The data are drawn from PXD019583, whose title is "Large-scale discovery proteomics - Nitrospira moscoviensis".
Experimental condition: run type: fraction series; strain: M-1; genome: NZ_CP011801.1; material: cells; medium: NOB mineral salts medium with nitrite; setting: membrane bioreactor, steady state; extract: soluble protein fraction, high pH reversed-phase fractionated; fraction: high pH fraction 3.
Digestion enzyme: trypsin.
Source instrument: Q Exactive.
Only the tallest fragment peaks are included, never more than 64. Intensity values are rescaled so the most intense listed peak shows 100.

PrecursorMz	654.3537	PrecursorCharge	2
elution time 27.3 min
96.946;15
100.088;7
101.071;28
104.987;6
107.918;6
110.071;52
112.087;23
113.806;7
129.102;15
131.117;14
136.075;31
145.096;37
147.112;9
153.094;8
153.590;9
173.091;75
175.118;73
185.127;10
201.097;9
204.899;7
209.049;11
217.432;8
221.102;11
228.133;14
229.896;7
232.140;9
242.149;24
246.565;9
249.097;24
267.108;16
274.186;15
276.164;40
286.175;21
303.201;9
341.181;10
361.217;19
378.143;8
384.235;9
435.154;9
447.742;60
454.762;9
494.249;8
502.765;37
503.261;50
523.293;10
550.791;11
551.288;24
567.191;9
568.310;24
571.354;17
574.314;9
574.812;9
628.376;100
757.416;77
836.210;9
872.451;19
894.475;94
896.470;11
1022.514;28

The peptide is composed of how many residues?
The peptide has 12 residues.

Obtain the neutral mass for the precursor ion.
1306.693 Da, where the mass equals 2 times (m/z − 1.00728).

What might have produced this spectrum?
1. TALQHEGPISVR (confident)

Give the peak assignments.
{"y1": 175.12, "y2": 274.19, "y3": 361.22, "y5": 571.35, "y6": 628.38, "y7": 757.42, "y8": 894.48, "y8++": 447.74, "y10++": 568.31, "b2": 173.09, "b3": 286.18, "b5": 551.29, "y9-H2O++": 502.77, "y9-NH3++": 503.26, "a2": 145.10, "a5": 523.29, "int. AL": 185.13, "int. LQ": 242.15, "int. HE-H2O": 249.10, "int. HE": 267.11, "immonium Q": 101.07, "immonium H": 110.07, "immonium R-NH3": 112.09}

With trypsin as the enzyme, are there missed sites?
None were missed.

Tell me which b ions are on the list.
b2, b3 and b5.

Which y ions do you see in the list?
y1, y2, y3, y5, y6, y7, y8 and y10.